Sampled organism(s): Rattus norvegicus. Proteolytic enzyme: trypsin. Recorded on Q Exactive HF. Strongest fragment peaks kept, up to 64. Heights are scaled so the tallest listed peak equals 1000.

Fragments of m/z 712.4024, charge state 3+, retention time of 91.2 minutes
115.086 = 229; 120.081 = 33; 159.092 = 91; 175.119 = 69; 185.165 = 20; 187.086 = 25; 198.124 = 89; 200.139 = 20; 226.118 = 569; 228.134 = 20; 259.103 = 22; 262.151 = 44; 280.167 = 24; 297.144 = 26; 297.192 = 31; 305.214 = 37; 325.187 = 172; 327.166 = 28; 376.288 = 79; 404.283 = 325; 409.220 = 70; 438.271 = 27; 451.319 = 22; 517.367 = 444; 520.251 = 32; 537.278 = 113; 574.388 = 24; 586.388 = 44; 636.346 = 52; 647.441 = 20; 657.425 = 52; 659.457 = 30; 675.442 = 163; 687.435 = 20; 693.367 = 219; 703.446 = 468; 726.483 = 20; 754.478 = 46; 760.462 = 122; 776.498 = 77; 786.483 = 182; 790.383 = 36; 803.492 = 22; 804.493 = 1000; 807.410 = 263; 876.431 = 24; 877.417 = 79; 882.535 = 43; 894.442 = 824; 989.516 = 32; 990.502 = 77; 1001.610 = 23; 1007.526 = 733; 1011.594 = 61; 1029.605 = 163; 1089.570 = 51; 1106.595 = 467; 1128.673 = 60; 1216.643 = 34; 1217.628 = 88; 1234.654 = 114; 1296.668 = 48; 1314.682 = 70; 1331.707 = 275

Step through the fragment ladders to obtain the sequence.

The precursor appears at m/z 712.4024 with charge 3+; its neutral mass is 2134.185 Da.

y series read C-terminus first; origin at water plus a proton (19.018):
y1 175.119: +156.101 = R
y2 262.151: +87.032 = S
y3 409.220: +147.069 = F
y4 537.278: +128.058 = Q
y5 636.346: +99.068 = V
y6 693.367: +57.021 = G
y7 807.410: +114.043 = N
y8 894.442: +87.032 = S
y9 1007.526: +113.084 = L/I
y10 1106.595: +99.069 = V
y11 1234.654: +128.059 = Q
y12 1331.707: +97.053 = P
Delta mass, final y ion to intact peptide (MH+): 803.49 = a gap, left open

Start at 1.007 (a proton) and follow the b series from the N-terminus:
b1 404.283: +403.276 = V with the terminal +304.21
b2 517.367: +113.084 = L/I
b3 703.446: +186.079 = W
b4 804.493: +101.047 = T
b6 1029.605: +225.112 = maybe P + Q; order not shown
b7 1128.673: +99.068 = V

Record: peptide (+304.21)-VLWTPQVLSNGVQFSR, matched; mass 2134.186 Da, calculated. Note that the steps do not separate L from I.

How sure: very strong, 99%
Peak labels: F immonium (120.081), W immonium (159.092), y1 (175.119), int PQ-28 (198.124), int QV-28 (200.139), int PQ (226.118), int QV (228.134), int SNG (259.103), y2 (262.151), tag ion (305.214), int PQV (325.187), int TPQ (327.166), a1 (376.288), b1 (404.283), y3 (409.220), int PQVL (438.271), b2 (517.367), y4-17 (520.251), y4 (537.278), y5 (636.346), y6 (693.367), b3 (703.446), a4 (776.498), b4-18 (786.483), y7-17 (790.383), b4 (804.493), y7 (807.410), y8-18 (876.431), y8-17 (877.417), y8 (894.442), y9-18 (989.516), y9-17 (990.502), a6 (1001.610), y9 (1007.526), b6-18 (1011.594), b6 (1029.605), y10-17 (1089.570), y10 (1106.595), b7 (1128.673), y11-18 (1216.643), y11-17 (1217.628), y11 (1234.654), y12-17 (1314.682), y12 (1331.707)